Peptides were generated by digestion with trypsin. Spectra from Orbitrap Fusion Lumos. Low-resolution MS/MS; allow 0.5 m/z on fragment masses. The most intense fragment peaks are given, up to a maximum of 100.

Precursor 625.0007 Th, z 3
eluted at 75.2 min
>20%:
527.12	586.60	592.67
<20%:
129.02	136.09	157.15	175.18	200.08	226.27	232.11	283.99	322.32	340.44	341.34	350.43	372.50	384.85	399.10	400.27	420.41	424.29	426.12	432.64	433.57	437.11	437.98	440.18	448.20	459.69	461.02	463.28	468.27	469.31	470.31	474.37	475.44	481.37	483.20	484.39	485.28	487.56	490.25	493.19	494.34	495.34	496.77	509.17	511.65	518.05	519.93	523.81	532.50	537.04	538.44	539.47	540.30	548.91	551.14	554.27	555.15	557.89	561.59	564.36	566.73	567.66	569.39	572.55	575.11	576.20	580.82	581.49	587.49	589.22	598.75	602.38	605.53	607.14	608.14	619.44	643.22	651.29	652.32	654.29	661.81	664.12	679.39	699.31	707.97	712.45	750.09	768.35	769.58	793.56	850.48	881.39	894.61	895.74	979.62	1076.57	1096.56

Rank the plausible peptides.
  RPSQPLNTLS[Phospho]PKLEGR | 99%

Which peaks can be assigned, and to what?
175.18 is y1 | 232.11 is y2 | 283.99 is b5++ | 350.43 is y6++ | 384.85 is y7-H3PO4++ | 469.31 is b4 | 474.37 is y4 | 592.67 is p-H3PO4+++ | 602.38 is y5 | 619.44 is p-H2O+++ | 679.39 is b6 | 699.31 is y6 | 707.97 is b13-H3PO4++ | 768.35 is y7-H3PO4 | 793.56 is b7 | 894.61 is b8 | 979.62 is y8 | 1076.57 is b10-H3PO4

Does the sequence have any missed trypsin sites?
Number missed: 1, directly after K12.

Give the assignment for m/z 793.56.
The peak at m/z 793.56 comes from b7, that is, the first 7 residues (RPSQPLN), charge 1+.

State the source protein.
Nucleus-vacuole junction protein 2 (NVJ2, Q06833), residues 667 to 682.